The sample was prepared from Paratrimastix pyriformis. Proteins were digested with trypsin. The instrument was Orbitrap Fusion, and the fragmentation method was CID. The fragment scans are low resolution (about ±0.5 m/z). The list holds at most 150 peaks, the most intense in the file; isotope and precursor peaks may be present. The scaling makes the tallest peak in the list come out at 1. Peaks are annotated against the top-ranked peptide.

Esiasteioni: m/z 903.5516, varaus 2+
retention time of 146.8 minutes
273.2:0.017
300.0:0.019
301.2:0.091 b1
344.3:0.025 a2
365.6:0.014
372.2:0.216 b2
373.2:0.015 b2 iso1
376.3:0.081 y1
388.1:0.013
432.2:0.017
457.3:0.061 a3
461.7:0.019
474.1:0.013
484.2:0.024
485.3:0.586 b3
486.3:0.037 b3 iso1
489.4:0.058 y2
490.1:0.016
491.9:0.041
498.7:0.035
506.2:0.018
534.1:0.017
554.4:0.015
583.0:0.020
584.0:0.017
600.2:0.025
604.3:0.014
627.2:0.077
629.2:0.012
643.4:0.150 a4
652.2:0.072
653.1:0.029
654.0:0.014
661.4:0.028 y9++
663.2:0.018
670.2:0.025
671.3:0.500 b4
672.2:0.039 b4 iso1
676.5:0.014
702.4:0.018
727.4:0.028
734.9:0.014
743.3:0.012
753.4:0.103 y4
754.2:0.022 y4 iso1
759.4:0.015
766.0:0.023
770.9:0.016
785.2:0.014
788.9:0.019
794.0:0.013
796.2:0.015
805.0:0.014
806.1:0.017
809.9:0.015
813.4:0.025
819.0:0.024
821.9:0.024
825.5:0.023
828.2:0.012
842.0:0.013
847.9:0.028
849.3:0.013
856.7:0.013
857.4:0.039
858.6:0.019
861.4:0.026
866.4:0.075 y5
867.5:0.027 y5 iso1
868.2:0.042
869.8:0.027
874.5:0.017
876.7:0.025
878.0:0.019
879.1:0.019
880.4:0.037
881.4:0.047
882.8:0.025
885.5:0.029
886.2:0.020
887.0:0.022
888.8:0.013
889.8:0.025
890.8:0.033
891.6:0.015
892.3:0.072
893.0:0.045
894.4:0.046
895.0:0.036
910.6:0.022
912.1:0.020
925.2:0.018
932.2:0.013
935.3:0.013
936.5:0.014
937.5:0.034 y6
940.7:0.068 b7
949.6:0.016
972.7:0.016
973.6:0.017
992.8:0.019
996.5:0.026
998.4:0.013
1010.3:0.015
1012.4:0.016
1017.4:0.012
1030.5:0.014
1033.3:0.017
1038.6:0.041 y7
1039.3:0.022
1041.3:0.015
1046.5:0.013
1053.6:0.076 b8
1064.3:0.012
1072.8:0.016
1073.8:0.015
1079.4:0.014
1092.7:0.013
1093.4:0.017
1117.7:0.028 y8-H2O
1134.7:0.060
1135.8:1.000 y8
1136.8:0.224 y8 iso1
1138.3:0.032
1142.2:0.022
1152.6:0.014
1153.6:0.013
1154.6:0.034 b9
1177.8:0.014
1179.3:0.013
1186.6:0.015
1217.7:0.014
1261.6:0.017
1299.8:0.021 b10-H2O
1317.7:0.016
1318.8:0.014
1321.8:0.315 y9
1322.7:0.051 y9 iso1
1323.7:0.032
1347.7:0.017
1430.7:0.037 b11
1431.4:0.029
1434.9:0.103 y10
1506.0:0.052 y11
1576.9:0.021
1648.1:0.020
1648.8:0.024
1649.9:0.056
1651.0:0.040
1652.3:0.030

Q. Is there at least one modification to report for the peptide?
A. Yes, a TMT 6/10/11-plex tag on the N-terminus and a TMT 6/10/11-plex tag on K12.

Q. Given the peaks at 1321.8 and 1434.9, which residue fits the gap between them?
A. A residue mass of 113.1, that of leucine or isoleucine (L/I), matches the observed gap of 113.1.

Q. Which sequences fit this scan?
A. [+229.1629]-AALWPTALTYLK[+229.1629]
Estimated confidence: 0.99
Alternative assignments: n/a

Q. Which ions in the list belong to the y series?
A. y1, y2, y4, y5, y6, y7, y8, y9, y10 and y11.

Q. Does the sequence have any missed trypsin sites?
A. No site was missed.